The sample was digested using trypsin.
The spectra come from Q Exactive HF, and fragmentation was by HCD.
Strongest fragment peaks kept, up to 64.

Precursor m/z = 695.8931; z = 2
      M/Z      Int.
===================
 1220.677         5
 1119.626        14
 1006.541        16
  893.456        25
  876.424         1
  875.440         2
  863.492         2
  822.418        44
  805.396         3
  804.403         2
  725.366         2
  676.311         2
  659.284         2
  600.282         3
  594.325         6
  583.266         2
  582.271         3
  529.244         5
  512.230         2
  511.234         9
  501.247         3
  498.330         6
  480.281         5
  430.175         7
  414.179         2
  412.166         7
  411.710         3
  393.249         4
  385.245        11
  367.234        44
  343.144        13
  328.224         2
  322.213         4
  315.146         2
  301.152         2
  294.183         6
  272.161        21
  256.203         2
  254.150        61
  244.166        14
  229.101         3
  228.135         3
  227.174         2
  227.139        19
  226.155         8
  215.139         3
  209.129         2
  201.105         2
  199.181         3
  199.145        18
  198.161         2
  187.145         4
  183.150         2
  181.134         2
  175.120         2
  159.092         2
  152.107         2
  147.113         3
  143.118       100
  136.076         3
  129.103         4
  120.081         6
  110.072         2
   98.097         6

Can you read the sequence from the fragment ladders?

The precursor at m/z 695.8931 with charge 2+ has a neutral mass of 1389.772 Da.

Here is the y series, read from the C-terminus and starting from water plus a proton (19.018):
y1 147.113: +128.095 = K
y2 294.183: +147.070 = F
y3 393.249: +99.066 = V
y4 480.281: +87.032 = S
y5 594.325: +114.044 = N
y6 725.366: +131.041 = M
y7 822.418: +97.052 = P
y8 893.456: +71.038 = A
y9 1006.541: +113.085 = L/I
y10 1119.626: +113.085 = L/I
y11 1220.677: +101.051 = T
Difference between MH+ and the last y ion: 170.10 = L/I with the terminal +57.02

b series, N-terminal end first, starting from the mass of a proton (1.007):
b(n) 272.161: +271.154 = residues left unassigned
b(n) 385.245: +113.084 = L/I
b(n) 498.330: +113.085 = L/I

With a calculated mass of 1389.769 Da, (cam)-LTLLAPMNSVFK is the matched peptide. The mass differences alone cannot distinguish L from I.

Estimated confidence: 0.85
Interpreted peaks: imm F = 120.081 | y1-18 = 129.103 | a1 = 143.118 | y1 = 147.113 | internal TL-28 = 187.145 | internal LL-28 = 199.181 | internal PM-28 = 201.105 | internal TL = 215.139 | internal LL = 227.174 | internal PM = 229.101 | a2 = 244.166 | b2-18 = 254.150 | b2 = 272.161 | y2 = 294.183 | internal NSV = 301.152 | internal TLL = 328.224 | internal PMN = 343.144 | b3-18 = 367.234 | b3 = 385.245 | y3 = 393.249 | y7^2 = 411.710 | internal APMN = 414.179 | internal PMNS = 430.175 | y4 = 480.281 | b4 = 498.330 | internal PMNSV = 529.244 | y5 = 594.325 | internal PMNSVF = 676.311 | y6 = 725.366 | y7-18 = 804.403 | y7-17 = 805.396 | y7 = 822.418 | y8-18 = 875.440 | y8-17 = 876.424 | y8 = 893.456 | y9 = 1006.541 | y10 = 1119.626 | y11 = 1220.677